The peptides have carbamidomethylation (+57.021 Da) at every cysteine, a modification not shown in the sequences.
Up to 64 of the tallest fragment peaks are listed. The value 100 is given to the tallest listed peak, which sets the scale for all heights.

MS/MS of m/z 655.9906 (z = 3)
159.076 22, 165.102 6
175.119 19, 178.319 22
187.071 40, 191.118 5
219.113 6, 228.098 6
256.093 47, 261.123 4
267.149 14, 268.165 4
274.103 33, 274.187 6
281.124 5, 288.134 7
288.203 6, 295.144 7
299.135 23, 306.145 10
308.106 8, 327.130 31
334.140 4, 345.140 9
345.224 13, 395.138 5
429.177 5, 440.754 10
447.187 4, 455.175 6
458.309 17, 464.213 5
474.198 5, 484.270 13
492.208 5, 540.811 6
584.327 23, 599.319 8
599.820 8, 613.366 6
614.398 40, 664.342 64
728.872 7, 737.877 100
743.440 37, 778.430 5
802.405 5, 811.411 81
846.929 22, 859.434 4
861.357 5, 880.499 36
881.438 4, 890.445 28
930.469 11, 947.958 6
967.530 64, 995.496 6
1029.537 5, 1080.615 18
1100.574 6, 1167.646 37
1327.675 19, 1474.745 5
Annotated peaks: 175.119 y1 +R, 274.187 y2 +V, 345.224 y3 +A, 458.309 y4 +L, 614.398 y6 +GV, 743.440 y7 +E, 880.499 y8 +H, 440.754 y8++, 967.530 y9 +S, 484.270 y9++, 1080.615 y10 +L, 540.811 y10++, 1167.646 y11 +S, 584.327 y11++, 1327.675 y12 +C, 664.342 y12++, 1474.745 y13 +F, 737.877 y13++, 811.411 y14++ +F, 846.929 y15++ +A, 890.445 y16++ +S, 947.958 y17++ +D, 187.071 b2 +AD, 274.103 b3 +S, 345.140 b4 +A, 492.208 b5 +F, 728.872 y13-H2O++, 802.405 y14-H2O++, 881.438 y16-H2O++, 256.093 b3-H2O, 327.130 b4-H2O, 474.198 b5-H2O, 159.076 a2, 464.213 a5, 191.118 int. AF-CO, 219.113 int. AF, 267.149 int. FF-CO, 288.134 int. SAF-H2O, 295.144 int. FF, 306.145 int. SAF, 308.106 int. FC, 395.138 int. FCS, 455.175 int. FFC
Best hit: ADSAFFCSLSHEGVLAVR
Confidence: confident
Close rivals: none
Mods: only the fixed ones | Calculated monoisotopic mass: 1964.9414 Da | Precursor error: +4.3 ppm | Matched intensity: 86%

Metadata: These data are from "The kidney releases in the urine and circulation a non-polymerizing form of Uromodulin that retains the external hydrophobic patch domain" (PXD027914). Sample details: organism: Homo sapiens; method: Orbitrap Fusion Lumos, trypsin digest, EThcD. enzyme=trypsin. Fragmentation: HCD.